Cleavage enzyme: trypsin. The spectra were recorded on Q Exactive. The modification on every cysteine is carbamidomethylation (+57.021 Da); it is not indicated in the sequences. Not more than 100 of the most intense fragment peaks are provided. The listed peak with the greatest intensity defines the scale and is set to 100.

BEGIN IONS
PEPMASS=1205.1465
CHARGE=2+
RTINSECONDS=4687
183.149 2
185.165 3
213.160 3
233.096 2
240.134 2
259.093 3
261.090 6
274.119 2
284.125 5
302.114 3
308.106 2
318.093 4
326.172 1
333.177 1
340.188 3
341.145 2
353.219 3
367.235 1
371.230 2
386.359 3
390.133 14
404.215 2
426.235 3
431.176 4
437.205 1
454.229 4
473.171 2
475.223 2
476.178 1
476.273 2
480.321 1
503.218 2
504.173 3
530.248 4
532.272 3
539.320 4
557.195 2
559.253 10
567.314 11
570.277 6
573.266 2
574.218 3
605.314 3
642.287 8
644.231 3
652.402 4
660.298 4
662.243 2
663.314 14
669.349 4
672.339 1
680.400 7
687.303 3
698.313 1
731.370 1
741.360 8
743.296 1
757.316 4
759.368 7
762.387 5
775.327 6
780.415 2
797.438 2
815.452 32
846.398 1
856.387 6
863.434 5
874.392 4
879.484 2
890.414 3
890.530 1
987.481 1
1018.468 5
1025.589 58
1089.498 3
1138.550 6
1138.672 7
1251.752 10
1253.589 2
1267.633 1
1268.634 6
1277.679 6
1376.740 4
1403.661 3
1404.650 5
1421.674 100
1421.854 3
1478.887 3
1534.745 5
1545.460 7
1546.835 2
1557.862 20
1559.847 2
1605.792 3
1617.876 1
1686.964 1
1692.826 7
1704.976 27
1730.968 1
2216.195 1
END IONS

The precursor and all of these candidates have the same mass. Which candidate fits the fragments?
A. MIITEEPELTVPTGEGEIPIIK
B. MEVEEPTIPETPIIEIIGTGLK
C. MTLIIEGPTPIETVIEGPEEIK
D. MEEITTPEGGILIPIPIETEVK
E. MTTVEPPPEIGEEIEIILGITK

It is D, MEEITTPEGGILIPIPIETEVK. Totals of matched b and y ions: 0 for A, 2 for B, 1 for C, 12 for D and 1 for E.

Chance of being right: 99%
Ion assignments:
233.10 → a2
261.09 → b2
284.13 → PEG internal
340.19 → PIE internal
341.15 → PEGG internal
390.13 → b3
454.23 → PEGGI internal
475.22 → a4
476.27 → y4
503.22 → b4
567.31 → PEGGIL internal
570.28 → PIETE internal
605.31 → y5
669.35 → PIETEV internal
687.30 → b6-H2O
797.44 → y7-H2O
815.45 → y7
1025.59 → y9
1138.67 → y10
1251.75 → y11
1421.85 → y13
1478.89 → y14
1686.96 → y16-H2O
1704.98 → y16
Apparently also in the isolation window: VLSDDWSAIPADFQTVMQADAK (2+, m/z 1204.58): b2 213.16, y3 333.18, y4 404.22, b5 530.25, y5 532.27, y6 663.31, y7 762.39, y8 863.43, b8 874.39, b9 987.48, y10 1138.55, y11 1253.59, y13 1421.67, y15 1605.79, y16 1692.83